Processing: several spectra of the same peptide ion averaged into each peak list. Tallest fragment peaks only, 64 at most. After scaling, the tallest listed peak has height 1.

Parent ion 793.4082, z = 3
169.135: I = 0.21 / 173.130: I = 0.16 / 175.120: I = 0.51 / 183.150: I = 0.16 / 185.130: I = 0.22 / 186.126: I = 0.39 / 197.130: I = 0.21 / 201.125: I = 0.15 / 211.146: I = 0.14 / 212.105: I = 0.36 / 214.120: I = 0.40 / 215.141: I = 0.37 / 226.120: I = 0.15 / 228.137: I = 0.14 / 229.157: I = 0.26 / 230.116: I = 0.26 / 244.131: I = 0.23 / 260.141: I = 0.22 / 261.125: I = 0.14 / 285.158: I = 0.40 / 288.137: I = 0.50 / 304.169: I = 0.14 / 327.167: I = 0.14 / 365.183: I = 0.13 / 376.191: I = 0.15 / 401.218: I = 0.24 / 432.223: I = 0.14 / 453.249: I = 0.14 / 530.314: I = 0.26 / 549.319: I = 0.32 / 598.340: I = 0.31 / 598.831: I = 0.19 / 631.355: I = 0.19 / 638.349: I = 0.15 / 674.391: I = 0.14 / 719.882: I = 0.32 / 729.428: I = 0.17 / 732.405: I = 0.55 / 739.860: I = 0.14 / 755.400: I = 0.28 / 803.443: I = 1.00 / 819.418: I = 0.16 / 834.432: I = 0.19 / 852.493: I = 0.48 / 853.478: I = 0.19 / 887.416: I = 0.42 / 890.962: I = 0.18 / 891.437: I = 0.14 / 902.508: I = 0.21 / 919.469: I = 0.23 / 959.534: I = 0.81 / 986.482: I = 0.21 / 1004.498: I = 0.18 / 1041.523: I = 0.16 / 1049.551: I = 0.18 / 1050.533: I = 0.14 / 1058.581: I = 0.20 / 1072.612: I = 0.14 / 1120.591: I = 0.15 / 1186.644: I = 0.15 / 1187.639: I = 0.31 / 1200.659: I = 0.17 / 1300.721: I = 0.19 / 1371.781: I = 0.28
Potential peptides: {"TWLAFTNVGNSN(deam)LGVATTGQGIR": 0.60, "TWLAFTNVGN(deam)SNLGVATTGQGIR": 0.30, "TWLAFTN(deam)VGNSNLGVATTGQGIR": 0.10}
Localization is not certain.
Peak labels under the best match:
175.120 y1
228.137 internal GVA
260.141 a2
288.137 b2
401.218 b3
530.314 y5
631.355 y6
732.405 y7
803.443 y8
834.432 b7
902.508 y9
959.534 y10
1072.612 y11
1187.639 y12

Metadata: The sample under study is from Escherichia coli. The peptide ions were fragmented by HCD.